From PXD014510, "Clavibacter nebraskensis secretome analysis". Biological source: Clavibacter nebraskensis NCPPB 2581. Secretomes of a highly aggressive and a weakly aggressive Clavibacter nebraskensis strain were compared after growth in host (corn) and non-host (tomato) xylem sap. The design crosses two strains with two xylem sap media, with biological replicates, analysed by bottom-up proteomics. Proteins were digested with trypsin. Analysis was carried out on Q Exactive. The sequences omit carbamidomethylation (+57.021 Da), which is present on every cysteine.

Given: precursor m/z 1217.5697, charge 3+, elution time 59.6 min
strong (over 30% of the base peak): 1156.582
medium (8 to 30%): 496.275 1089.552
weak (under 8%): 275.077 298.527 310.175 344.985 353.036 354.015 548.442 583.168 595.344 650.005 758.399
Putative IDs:
- LIADGTDIDYDGLSGPITFDENGDPTEAYVSVYK 0.60
Precursor neutral mass: 3649.687 Da
Labelled peaks: 1156.582 = y10 | 496.275 = y4 | 758.399 = y6 | 595.344 = y5 | 310.175 = y2